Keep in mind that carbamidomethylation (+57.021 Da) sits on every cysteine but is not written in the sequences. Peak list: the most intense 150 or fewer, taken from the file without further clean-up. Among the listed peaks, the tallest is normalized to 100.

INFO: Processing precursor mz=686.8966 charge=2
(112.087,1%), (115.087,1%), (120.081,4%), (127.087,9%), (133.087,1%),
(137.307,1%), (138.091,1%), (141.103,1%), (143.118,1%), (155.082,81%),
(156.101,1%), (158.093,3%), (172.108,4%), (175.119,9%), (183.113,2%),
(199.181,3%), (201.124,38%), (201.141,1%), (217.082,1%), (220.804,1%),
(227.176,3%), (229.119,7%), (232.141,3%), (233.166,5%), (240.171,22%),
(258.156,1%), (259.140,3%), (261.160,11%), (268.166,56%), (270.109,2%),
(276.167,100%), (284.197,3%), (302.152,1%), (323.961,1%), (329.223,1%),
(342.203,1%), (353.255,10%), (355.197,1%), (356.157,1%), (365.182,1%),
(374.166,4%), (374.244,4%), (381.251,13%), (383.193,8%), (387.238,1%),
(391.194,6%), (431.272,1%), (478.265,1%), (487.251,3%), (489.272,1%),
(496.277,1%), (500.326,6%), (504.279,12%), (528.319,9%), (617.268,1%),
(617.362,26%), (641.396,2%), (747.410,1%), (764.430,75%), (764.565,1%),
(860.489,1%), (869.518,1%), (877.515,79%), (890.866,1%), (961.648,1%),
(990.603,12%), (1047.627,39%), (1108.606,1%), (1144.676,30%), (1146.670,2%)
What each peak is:
m/z 175.119: y1 +R
m/z 276.167: y2 +T
m/z 391.194: y3 +D
m/z 504.279: y4 +I
m/z 617.362: y5 +I
m/z 764.430: y6 +F
m/z 877.515: y7 +I
m/z 990.603: y8 +I
m/z 1047.627: y9 +G
m/z 1144.676: y10 +P
m/z 229.119: b2 +DL
m/z 383.193: b4 +PG
m/z 496.277: b5 +I
m/z 869.518: b8 +IFI
m/z 158.093: y1-NH3
m/z 258.156: y2-H2O
m/z 259.140: y2-NH3
m/z 374.166: y3-NH3
m/z 487.251: y4-NH3
m/z 747.410: y6-NH3
m/z 860.489: y7-NH3
m/z 365.182: b4-H2O
m/z 478.265: b5-H2O
m/z 201.124: a2
m/z 355.197: a4
m/z 127.087: internal PG-CO
m/z 155.082: internal PG
m/z 199.181: internal II-CO
m/z 217.082: internal DT
m/z 227.176: internal II
m/z 233.166: internal IF-CO
m/z 261.160: internal IF
m/z 268.166: internal LPG
m/z 284.197: internal GII
m/z 342.203: internal IID
m/z 374.244: internal IIF
m/z 381.251: internal LPGI
m/z 489.272: internal FIID
m/z 528.319: internal PGIIF
m/z 112.087: R-NH3 immonium
m/z 120.081: F immonium
Rank 1: DLPGIIFIIDTR
Posterior probability: 50%
Other contenders: DLPGILFIIDTR, probability 50%
Mass alone cannot separate the I and L versions.

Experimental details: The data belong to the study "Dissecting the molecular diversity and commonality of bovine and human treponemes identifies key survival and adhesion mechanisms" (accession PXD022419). Proteolytic enzyme: trypsin. Instrument = Q Exactive.